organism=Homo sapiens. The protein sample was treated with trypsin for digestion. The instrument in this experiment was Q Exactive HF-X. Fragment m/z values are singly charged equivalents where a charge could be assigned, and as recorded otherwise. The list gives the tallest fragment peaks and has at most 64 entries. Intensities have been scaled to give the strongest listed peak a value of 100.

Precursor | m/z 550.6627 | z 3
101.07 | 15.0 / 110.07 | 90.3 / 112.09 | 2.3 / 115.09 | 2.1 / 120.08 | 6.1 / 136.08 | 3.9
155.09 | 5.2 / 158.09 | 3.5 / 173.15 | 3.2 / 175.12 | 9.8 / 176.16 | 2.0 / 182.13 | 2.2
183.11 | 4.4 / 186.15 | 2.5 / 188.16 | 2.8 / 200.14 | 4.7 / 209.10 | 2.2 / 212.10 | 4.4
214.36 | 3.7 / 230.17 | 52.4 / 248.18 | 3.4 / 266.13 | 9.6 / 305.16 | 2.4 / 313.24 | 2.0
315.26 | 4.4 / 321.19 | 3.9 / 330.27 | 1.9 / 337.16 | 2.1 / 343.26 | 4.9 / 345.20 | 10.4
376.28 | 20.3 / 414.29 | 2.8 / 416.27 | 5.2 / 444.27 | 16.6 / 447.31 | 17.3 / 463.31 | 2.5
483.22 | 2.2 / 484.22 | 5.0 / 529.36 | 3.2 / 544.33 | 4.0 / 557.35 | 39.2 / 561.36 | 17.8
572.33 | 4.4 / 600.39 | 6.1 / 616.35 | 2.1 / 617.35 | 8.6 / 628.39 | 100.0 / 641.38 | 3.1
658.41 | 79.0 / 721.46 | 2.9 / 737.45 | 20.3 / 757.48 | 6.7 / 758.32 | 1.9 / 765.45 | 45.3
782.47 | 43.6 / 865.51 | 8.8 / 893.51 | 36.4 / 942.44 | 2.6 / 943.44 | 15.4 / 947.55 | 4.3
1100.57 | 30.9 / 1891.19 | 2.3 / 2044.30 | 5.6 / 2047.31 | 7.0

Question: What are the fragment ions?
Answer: immonium Q = 101.07; immonium H = 110.07; internal AH = 209.10; internal PN = 212.10; intact tag = 230.17; internal HQ = 266.13; y4-17^2 = 321.19; internal AHQ = 337.16; b1 = 345.20; y1 = 376.28; a2 = 416.27; b2 = 444.27; y2 = 447.31; a3 = 529.36; y3-17 = 544.33; b3 = 557.35; y3 = 561.36; a4 = 600.39; b4 = 628.39; y4-17 = 641.38; y4 = 658.41; a5 = 737.45; y5 = 757.48; b5 = 765.45; a6 = 865.51; b6 = 893.51

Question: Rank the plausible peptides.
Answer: [TMT6plex]-DVLAHQVPNAK[TMT6plex] (confidence 0.99)

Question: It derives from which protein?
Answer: Ribosome biogenesis protein NOP53 (NOP53, Q9NZM5), residues 133 to 143.

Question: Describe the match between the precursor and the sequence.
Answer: The deviation from the calculated m/z of 550.6628 is -0.2 ppm.

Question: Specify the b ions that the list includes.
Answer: b1, b2, b3, b4, b5 and b6.

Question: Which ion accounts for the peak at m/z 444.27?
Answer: The peak at m/z 444.27 is the ion b2, which here means the first 2 residues (DV), charge 1+.